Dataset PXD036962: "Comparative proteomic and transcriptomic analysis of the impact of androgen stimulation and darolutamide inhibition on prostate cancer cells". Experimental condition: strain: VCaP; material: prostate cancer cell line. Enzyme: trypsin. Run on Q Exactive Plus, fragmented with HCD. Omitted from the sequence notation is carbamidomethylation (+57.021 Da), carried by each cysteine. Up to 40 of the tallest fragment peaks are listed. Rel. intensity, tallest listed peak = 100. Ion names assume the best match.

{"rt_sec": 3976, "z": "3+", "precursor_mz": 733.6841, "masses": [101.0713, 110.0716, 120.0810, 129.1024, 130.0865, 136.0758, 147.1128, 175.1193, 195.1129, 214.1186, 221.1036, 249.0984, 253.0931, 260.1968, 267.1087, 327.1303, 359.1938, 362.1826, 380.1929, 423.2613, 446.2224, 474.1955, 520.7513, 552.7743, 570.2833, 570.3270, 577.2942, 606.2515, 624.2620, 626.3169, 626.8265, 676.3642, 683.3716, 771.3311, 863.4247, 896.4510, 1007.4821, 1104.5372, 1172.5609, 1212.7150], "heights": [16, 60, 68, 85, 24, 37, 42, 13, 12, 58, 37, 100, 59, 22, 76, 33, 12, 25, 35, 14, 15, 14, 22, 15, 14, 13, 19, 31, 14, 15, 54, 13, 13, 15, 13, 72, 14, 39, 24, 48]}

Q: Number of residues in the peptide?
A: It contains 17 residues.

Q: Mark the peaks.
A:
mz,ion
147.1128,y1
260.1968,y2
423.2613,y3
570.3270,y4
896.4510,y7
1172.5609,y9
267.1087,b2
380.1929,b3
624.2620,b5
771.3311,b6
129.1024,y1-H2O
130.0865,y1-NH3
1007.4821,y8-H2O
249.0984,b2-H2O
362.1826,b3-H2O
606.2515,b5-H2O
327.1303,int PND
474.1955,int PNDF
101.0713,imm. Q
110.0716,imm. H
120.0810,imm. F
136.0758,imm. Y

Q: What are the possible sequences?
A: EHIEDFKQFEPNDFYLK
Reliability: 0.99